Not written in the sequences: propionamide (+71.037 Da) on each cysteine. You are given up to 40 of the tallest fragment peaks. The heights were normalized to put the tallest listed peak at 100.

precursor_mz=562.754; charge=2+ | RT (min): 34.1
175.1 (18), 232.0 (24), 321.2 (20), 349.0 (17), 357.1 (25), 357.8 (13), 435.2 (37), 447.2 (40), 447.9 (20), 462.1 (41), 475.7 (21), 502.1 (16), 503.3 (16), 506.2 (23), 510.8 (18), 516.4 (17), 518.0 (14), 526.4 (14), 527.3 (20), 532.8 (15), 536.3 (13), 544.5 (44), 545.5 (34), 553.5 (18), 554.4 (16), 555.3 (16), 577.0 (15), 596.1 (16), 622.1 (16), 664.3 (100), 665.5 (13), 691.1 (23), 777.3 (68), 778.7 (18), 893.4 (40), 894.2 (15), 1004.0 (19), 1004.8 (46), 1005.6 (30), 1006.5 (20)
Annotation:
175.1 y(1)
232.0 b(2)
447.2 y(7) 2+
475.7 y(8) 2+
622.1 y(5)
893.4 y(7)
Possible sequences:
1. CGPCNSFVR, 98%
Chemical formula: C46H73N15O14S2; Theoretical neutral mass: 1123.4903 Da; Matched intensity: 16%; Cleavages seen: 4 of 8; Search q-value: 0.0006; Measured neutral mass: 1123.493 Da; Order not shown by the fragments: P3-C4, N5-V8

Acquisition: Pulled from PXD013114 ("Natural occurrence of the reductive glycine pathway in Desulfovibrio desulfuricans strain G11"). Source species: Desulfovibrio falkowii. Sample conditions: strain: G11 (DSM 7057); material: cells; medium: heterotrophic (acetate/H2/CO2/sulphate); time: late exponential phase. The proteins underwent trypsin digestion. Acquired on LTQ Orbitrap with CID. Fragment masses are of low resolution, good to about 0.5 m/z.